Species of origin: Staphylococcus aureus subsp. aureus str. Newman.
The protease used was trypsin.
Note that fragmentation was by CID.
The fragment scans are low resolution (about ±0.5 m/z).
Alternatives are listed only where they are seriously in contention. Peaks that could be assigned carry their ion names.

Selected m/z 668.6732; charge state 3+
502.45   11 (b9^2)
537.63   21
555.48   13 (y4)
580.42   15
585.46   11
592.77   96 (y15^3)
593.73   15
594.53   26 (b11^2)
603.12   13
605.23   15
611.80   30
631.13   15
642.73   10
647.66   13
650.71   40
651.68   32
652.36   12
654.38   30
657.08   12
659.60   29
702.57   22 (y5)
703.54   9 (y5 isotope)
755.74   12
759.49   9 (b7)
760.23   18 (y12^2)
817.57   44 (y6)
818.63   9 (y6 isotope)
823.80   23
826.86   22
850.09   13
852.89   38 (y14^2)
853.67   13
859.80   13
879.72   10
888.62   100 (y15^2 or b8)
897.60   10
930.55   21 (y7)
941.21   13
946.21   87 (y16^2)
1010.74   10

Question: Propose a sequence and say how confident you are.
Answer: IDAGEHK[Label:13C(6)15N(2)]EDALDFTLWK[Label:13C(6)15N(2)]
Estimated confidence: confident, 99%
Runners-up: n/a

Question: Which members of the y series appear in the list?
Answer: y4, y5, y6, y7, y12, y14, y15 and y16.